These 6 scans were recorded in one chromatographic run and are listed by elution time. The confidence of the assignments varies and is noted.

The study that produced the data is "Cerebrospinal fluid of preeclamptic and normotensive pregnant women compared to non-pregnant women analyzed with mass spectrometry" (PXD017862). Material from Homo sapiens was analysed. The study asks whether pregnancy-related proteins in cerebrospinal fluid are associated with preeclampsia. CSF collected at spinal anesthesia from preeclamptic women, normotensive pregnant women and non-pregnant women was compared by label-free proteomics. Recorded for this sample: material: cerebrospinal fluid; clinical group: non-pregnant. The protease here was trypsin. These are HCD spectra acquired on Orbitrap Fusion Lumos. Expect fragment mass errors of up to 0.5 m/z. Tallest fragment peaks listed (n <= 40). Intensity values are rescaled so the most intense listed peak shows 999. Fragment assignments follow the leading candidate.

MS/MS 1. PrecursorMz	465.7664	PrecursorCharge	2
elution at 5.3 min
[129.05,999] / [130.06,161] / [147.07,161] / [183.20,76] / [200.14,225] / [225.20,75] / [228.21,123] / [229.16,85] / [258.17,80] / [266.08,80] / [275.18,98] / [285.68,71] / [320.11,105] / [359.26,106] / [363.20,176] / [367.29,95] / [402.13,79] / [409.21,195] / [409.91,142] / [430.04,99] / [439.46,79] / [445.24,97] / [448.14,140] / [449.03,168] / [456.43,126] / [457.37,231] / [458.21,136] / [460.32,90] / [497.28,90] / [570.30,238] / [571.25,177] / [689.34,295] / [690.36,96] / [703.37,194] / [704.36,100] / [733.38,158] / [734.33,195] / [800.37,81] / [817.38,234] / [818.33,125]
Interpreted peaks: 129.05 y(1)-H2O | 147.07 y(1) | 183.20 b(2)-H2O | 258.17 y(2)-NH3 | 275.18 y(2) | 409.21 y(8)++ | 445.24 y(4) | 800.37 y(8)-NH3 | 817.38 y(8) | 818.33 y(8) 13C
Assignment: LSVGEAVQK
Assignment confidence: toss-up
Competing matches: DIKEGLQK (long shot); QEVEGLKK (long shot)
The evidence is split between these peptides.

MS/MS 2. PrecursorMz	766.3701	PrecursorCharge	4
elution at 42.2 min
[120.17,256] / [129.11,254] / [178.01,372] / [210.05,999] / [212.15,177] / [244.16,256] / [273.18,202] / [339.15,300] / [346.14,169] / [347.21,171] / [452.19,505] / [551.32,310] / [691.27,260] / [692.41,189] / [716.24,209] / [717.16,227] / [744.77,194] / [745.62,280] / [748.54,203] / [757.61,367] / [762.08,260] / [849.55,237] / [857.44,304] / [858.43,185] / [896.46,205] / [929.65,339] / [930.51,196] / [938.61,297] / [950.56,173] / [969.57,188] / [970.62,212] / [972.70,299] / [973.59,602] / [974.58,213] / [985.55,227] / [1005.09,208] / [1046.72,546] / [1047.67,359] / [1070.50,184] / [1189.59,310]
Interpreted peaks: 120.17 F immonium | 129.11 y(1)-H2O | 244.16 b(2) | 849.55 y(14)++ | 857.44 b(7) | 858.43 b(7) 13C | 896.46 b(22)+++ | 929.65 y(15)++ | 970.62 b(8) | 972.70 b(24)+++ or y(16)++ | 1046.72 y(17)++
Assignment: SRWQQGNIFSC(+57.02)SVMHEALHNRFTQK with an M+1 precursor
Assignment confidence: likely
Competing matches: SRWQQGNIFSC(+57.02)SVMHEALHNRFTQ(+0.98)K (long shot)

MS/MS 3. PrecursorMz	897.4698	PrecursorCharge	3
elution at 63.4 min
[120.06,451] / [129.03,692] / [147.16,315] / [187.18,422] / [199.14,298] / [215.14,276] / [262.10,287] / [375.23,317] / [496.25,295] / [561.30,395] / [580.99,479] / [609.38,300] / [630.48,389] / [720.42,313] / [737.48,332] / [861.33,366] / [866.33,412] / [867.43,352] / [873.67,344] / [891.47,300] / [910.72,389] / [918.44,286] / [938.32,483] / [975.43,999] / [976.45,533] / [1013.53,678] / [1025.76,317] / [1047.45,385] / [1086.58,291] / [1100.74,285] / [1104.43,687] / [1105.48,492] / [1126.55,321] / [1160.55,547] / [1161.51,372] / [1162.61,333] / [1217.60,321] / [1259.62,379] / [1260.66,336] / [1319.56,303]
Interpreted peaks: 129.03 a(2) or y(1)-H2O | 147.16 y(1) | 262.10 y(2) | 375.23 y(3) | 561.30 y(5) | 580.99 b(11)++ | 609.38 y(11)++ | 630.48 b(12)++ | 737.48 b(14)++ | 891.47 precursor-H2O+++ | 918.44 y(8) or b(9) | 975.43 y(9) | 976.45 y(9) 13C | 1047.45 b(10) or y(19)++ | 1086.58 y(10)-H2O | 1104.43 y(10) | 1105.48 y(10) 13C | 1160.55 b(11) | 1161.51 b(11) 13C | 1217.60 y(11) | 1259.62 b(12) | 1260.66 b(12) 13C
Assignment: GVQIQAHPSQ(+0.98)LVLTLEGEDLGELDK
Assignment confidence: long shot
Competing matches: GVQIQ(+0.98)AHPSQLVLTLEGEDLGELDK (long shot); GVQ(+0.98)IQAHPSQLVLTLEGEDLGELDK (long shot)
Localization is not certain.

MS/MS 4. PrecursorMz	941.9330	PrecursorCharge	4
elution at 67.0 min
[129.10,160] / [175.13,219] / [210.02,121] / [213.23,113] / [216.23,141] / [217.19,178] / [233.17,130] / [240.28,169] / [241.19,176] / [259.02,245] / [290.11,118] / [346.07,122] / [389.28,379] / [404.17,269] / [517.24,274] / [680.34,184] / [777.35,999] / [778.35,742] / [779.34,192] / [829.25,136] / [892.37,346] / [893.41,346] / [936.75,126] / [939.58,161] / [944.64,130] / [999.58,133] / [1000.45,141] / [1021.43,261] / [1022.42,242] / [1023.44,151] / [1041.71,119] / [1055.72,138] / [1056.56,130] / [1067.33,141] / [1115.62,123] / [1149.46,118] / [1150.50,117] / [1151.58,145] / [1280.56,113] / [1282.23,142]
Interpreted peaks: 175.13 y(1) | 217.19 b(2) | 259.02 y(4)++ | 290.11 y(2) | 346.07 b(3) | 389.28 y(6)++ | 404.17 y(3) | 517.24 y(4) | 680.34 y(5) | 777.35 y(6) | 829.25 b(8)-H2O | 892.37 y(7) | 939.58 y(15)++ | 944.64 b(18)++ | 1021.43 y(8) | 1149.46 y(9)
Assignment: SQ(+0.98)ETGDLDVGGLQETDKIIEVEEEQEDPYLNDR
Assignment confidence: likely
Competing matches: SQETGDLDVGGLQETDKIIEVEEEQ(+0.98)EDPYLNDR (long shot); SQETGDLDVGGLQ(+0.98)ETDKIIEVEEEQEDPYLNDR (long shot)
Localization is not certain.

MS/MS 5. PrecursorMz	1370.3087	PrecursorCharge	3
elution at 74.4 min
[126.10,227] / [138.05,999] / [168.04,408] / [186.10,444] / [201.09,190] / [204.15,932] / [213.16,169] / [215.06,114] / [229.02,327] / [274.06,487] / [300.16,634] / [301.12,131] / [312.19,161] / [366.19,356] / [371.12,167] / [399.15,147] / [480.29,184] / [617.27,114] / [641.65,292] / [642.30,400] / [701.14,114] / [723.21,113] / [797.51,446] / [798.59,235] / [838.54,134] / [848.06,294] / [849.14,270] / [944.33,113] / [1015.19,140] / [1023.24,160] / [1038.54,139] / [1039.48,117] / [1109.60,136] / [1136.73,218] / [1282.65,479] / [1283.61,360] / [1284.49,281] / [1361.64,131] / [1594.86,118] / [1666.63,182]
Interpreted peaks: 201.09 a(2) | 229.02 b(2) | 300.16 b(3) | 371.12 a(4) | 399.15 b(4) | 480.29 y(4) | 642.30 y(11)++ | 723.21 y(6) | 797.51 y(14)++ | 838.54 y(7) | 848.06 y(15)++ | 1038.54 y(9) | 1039.48 y(9) 13C | 1282.65 y(11) | 1283.61 y(11) 13C
Assignment: VEAVDADC(+57.02)SPQ(+0.98)FSQIC(+57.02)SYEIITPDVPFTVDKDGYIK with an M+1 precursor
Assignment confidence: toss-up
Competing matches: VEAVDADC(+57.02)SPQFSQ(+0.98)IC(+57.02)SYEIITPDVPFTVDKDGYIK with an M+1 precursor (toss-up)

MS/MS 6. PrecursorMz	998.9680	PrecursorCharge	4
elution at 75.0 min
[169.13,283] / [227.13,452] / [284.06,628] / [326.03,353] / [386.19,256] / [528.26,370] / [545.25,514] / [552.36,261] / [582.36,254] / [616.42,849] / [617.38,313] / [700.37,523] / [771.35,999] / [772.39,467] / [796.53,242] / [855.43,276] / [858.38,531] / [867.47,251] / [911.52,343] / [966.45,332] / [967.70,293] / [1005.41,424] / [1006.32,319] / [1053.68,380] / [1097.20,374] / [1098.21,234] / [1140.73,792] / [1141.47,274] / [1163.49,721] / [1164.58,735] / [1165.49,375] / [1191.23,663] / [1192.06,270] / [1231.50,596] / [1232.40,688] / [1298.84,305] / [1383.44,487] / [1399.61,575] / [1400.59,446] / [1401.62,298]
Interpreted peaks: 386.19 y(7)++ | 528.26 y(5)-NH3 | 545.25 y(5) | 616.42 y(11)++ | 700.37 y(13)++ | 771.35 y(7) | 772.39 y(7) 13C | 858.38 y(8) | 911.52 b(17)++ | 966.45 b(8) | 1005.41 y(9) | 1006.32 y(9) 13C | 1231.50 y(11) | 1383.44 b(13) | 1399.61 y(13) | 1400.59 y(13) 13C
Assignment: LHDNQN(+0.98)GWSGDSAPVELILSDETLPAPEFSPEPESGR with an M+1 precursor
Assignment confidence: likely
Competing matches: LHDN(+0.98)QNGWSGDSAPVELILSDETLPAPEFSPEPESGR with an M+1 precursor (long shot)